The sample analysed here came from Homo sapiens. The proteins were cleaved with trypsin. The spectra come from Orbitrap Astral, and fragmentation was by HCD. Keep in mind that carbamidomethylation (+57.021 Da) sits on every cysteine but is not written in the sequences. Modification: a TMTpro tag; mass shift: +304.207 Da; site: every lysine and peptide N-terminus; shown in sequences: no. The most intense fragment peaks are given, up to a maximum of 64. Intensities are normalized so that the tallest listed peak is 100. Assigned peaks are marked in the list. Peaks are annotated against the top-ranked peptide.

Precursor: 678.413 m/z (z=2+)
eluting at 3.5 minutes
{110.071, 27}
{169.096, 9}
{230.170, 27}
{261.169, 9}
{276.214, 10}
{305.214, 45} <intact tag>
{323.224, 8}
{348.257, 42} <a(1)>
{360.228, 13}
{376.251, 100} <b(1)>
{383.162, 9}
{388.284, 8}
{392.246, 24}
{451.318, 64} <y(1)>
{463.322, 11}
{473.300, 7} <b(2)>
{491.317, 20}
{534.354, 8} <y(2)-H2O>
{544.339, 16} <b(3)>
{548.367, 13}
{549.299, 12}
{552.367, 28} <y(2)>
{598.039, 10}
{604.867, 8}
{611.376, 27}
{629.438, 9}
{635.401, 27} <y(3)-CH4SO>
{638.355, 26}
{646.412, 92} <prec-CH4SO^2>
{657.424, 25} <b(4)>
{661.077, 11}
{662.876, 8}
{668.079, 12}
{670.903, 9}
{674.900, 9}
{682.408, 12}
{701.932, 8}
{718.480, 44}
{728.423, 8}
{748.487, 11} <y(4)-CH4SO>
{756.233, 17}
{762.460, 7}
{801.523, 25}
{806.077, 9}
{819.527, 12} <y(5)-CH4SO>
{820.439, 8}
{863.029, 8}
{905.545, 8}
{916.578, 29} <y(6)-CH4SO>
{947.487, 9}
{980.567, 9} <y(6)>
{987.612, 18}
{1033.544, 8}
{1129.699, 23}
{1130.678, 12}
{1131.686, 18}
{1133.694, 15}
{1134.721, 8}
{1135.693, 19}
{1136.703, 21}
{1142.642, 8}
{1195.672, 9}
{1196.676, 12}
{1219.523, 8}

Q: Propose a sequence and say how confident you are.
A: APALM(ox)TK - confident

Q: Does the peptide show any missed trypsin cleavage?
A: The peptide contains none.

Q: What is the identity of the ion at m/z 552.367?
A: Ion: y(2). m/z: 552.367. Corresponds to the last 2 residues (TK), charge 1+.

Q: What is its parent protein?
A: Dehydrogenase/reductase SDR family member 4-like 2 (DHRS4L2, Q6PKH6), residues 144 to 150 (shared; other genes: 1).

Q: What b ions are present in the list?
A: b1, b2, b3 and b4.